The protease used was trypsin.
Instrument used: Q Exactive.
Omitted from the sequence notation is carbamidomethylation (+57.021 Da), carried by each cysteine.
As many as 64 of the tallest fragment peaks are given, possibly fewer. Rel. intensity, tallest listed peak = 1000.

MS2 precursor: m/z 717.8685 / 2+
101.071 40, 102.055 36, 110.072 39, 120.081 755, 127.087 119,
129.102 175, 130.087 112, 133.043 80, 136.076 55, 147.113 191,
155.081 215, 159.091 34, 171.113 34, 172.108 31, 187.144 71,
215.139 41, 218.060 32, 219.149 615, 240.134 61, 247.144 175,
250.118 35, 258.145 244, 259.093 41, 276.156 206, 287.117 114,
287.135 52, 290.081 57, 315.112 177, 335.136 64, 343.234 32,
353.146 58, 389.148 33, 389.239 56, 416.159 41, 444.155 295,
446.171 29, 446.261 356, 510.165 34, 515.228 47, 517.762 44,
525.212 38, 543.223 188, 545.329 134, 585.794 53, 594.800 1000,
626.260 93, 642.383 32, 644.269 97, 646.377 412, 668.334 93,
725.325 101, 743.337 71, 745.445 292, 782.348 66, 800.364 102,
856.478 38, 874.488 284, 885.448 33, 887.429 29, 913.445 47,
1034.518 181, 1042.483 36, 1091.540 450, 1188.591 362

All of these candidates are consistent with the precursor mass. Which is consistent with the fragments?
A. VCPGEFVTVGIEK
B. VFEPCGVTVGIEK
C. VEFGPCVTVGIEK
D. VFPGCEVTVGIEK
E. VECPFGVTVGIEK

(D)
The number of matched b and y ions is 9 for A, 11 for B, 8 for C, 15 for D and 9 for E.

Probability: 0.99
Explained peaks: 147.113 (y1), 276.156 (y2), 389.239 (y3), 446.261 (y4), 545.329 (y5), 646.377 (y6), 745.445 (y7), 874.488 (y8), 1034.518 (y9), 517.762 (y9++), 1091.540 (y10), 1188.591 (y11), 594.800 (y11++), 668.334 (y12++), 247.144 (b2), 129.102 (y1-H2O), 130.087 (y1-NH3), 258.145 (y2-H2O), 856.478 (y8-H2O), 585.794 (y11-H2O++), 219.149 (a2), 127.087 (internal-PG-CO), 155.081 (internal-PG), 171.113 (internal-GI), 218.060 (internal-GC), 290.081 (internal-CE), 315.112 (internal-PGC), 389.148 (internal-CEV), 444.155 (internal-PGCE), 446.171 (internal-GCEV), 543.223 (internal-PGCEV), 644.269 (internal-PGCEVT), 102.055 (imm. E), 120.081 (imm. F), 133.043 (imm. C(cam))